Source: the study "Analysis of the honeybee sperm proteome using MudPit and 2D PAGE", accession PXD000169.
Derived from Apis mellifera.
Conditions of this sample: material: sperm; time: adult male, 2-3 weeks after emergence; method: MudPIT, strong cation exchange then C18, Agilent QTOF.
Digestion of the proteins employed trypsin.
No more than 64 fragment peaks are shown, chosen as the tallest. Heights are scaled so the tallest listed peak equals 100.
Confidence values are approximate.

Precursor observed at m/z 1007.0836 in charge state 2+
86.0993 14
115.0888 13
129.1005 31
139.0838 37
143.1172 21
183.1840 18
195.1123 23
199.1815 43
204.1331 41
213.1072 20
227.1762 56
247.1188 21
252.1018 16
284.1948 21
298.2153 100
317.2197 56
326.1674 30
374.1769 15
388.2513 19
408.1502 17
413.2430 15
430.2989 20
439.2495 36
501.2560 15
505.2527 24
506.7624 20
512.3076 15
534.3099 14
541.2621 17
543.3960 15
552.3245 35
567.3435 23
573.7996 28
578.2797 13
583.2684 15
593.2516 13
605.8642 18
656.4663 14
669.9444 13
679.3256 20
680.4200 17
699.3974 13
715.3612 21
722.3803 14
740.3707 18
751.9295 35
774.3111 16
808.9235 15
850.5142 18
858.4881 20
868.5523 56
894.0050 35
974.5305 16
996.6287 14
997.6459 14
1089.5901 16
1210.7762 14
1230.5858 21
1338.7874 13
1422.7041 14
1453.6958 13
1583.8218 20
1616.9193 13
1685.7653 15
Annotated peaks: {"204.1331": "y2", "317.2197": "y3", "430.2989": "y4", "543.3960": "y5", "656.4663": "y6", "868.5523": "y8", "996.6287": "y9", "1338.7874": "y12", "1616.9193": "y14", "808.9235": "y14^2", "858.4881": "y15^2", "894.0050": "y16^2", "227.1762": "b2", "298.2153": "b3", "512.3076": "b5", "1583.8218": "b14", "129.1005": "y1-H2O", "850.5142": "y8-H2O", "199.1815": "a2", "284.1948": "int LAV", "326.1674": "int PDI", "439.2495": "int PDIL", "86.0993": "immonium L/I", "997.6459": "y9 iso1"}
Ranking:
1. LLAVDYENVKPDILLLGK (very high, 99%)
Calculated mass: 2012.1558 Da
Mass error: -1.6 ppm
Explained intensity: 49%
Protein match: Ornithine aminotransferase, mitochondrial (410582, A0A7M7IW91)
Neutral mass: 2012.153 Da